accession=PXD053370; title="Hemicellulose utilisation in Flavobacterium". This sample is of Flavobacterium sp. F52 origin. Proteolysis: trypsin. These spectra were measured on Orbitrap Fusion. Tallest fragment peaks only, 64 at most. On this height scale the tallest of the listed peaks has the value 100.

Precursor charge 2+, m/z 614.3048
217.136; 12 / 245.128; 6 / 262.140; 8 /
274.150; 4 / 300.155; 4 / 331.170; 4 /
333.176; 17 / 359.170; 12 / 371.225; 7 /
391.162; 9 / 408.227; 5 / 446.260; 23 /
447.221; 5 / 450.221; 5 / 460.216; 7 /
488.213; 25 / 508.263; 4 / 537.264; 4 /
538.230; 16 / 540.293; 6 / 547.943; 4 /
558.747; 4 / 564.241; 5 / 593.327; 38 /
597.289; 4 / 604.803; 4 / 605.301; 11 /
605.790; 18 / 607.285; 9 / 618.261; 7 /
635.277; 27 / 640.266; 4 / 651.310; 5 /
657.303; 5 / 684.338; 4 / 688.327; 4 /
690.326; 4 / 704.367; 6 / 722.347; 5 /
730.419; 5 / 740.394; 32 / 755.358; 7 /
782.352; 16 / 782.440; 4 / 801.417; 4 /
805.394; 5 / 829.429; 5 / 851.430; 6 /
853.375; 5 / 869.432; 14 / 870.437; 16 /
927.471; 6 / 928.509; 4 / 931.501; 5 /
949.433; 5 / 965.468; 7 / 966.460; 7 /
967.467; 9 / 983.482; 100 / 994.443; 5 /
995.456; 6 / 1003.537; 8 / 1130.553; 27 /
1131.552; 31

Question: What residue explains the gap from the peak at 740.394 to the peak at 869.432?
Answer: That is a gap of 129.038, so it matches glutamate (E) (residue mass 129.043).

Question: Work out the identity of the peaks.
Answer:
262.140  y2+
333.176  y3+
446.260  y4+
593.327  y5+
740.394  y6+
869.432  y7+
983.482  y8+
1130.553  y9+
245.128  b2+
359.170  b3+
488.213  b4+
635.277  b5+
782.352  b6+
966.460  b8+
851.430  y7-H2O+
965.468  y8-H2O+
618.261  b5-NH3+
949.433  b8-NH3+
217.136  a2+
331.170  a3+
460.216  a4+
607.285  a5+
605.301  p-H2O++
605.790  p-NH3++
300.155  internal LAD
391.162  internal FNE
408.227  internal FFL
447.221  internal FLAD
538.230  internal FNEF
1131.552  y9+ isotope

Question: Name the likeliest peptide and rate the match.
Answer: PFNEFFLADK
How sure: 0.99

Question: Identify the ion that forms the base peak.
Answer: You are looking at y8+ at m/z 983.482, which corresponds to the last 8 residues (NEFFLADK), charge 1+.